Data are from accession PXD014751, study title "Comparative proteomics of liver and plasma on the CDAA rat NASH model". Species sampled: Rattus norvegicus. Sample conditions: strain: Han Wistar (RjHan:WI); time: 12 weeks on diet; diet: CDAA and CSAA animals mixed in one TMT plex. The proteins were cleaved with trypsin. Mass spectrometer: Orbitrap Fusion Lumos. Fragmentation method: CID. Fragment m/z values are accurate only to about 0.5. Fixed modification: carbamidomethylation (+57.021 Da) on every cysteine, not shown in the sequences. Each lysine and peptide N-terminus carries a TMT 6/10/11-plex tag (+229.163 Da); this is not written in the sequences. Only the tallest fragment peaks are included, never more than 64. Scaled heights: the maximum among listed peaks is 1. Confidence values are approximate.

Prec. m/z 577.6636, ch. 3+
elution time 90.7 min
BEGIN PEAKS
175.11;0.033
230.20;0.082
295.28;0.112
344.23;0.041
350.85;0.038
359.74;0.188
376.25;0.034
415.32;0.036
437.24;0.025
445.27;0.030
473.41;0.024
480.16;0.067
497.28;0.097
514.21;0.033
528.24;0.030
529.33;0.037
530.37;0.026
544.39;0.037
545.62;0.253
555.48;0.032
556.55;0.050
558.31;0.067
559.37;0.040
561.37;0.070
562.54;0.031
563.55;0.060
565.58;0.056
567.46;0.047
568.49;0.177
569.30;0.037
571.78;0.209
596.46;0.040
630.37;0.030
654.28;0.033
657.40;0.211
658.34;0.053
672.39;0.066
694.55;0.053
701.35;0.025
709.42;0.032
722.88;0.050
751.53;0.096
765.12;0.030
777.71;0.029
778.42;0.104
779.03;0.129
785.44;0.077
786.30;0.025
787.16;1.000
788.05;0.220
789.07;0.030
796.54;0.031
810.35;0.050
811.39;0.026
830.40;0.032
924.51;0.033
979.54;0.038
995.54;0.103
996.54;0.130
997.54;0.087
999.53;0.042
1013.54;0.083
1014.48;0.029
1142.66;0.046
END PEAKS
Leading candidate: GGPSGSLVEEGKR
Match probability: 0.99
Molecular formula: C68[13C]8H129N19[15N]2O24
Calculated mass: 1729.9728 Da
Share of listed intensity explained: 21%
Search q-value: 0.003
Observed mass: 1729.969 Da
Specificity: one end was not made by the enzyme
Assignments: 359.74 = y4++ | 779.03 = b12++ | 295.28 = y3++ | 995.54 = b9-H2O | 1013.54 = b9 | 785.44 = b7 | 672.39 = b6 | 694.55 = y11++ | 722.88 = y12++ | 1142.66 = b10 | 344.23 = b2 | 175.11 = y1 | 528.24 = b4 | 1014.48 = b9 13C | 786.30 = b7 13C